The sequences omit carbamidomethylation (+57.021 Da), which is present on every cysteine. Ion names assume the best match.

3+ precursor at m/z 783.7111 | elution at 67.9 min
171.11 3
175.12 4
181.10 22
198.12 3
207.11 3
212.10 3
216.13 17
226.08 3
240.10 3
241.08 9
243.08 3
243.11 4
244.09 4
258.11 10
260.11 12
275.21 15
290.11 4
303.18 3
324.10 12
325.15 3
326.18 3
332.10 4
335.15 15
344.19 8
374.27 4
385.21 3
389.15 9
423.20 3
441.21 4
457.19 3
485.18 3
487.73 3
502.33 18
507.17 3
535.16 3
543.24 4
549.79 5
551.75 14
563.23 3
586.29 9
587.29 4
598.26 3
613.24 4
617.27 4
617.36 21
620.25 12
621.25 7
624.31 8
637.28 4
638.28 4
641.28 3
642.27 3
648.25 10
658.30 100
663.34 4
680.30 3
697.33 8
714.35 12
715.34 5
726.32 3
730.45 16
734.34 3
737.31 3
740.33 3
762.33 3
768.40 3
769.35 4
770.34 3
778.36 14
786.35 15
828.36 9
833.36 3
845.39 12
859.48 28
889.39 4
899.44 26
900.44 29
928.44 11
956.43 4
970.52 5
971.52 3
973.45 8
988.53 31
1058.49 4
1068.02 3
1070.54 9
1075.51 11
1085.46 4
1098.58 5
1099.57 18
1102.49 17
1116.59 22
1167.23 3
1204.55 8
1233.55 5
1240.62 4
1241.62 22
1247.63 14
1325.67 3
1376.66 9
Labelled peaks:
198.12	b2-18
216.13	b2
240.10	internal QE-18
243.11	internal QN
244.09	internal DQ
258.11	internal QE
260.11	internal QM
275.21	y2
326.18	b3-18
344.19	b3
374.27	y3
389.15	internal MQE
423.20	b7^2
441.21	b4-17
502.33	y4
543.24	b9-17^2
549.79	y9-18^2
551.75	b9^2
586.29	b5
617.27	b10^2
617.36	y5
624.31	y10^2
697.33	b6-17
714.35	b6
730.45	y6
737.31	b12-17^2
828.36	b7-17
845.39	b7
859.48	y7
956.43	b8-17
970.52	y8-18
973.45	b8
988.53	y8
1058.49	y17-18^2
1085.46	b9-17
1098.58	y9-18
1099.57	y9-17
1102.49	b9
1116.59	y9
1247.63	y10
1376.66	y11
Top candidate: SKQNQQMQEMQEELDQVKK
Estimated confidence: almost certain
Lower-ranked matches: nothing close
Modifications: none | Error: +0.6 ppm | Intensity explained: 46% | Source protein: Myosin motor domain-containing protein (NEMVEDRAFT_v1g60683, A7RUF8) | Position in protein: 476-494 | Protein's organism: Nematostella vectensis | Neutral mass: 2348.111 Da

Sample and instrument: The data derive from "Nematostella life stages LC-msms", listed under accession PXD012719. organism=Nematostella vectensis. Enzyme used for proteolysis: trypsin. The peptide ions were fragmented by HCD; the mass spectrometer was Q Exactive.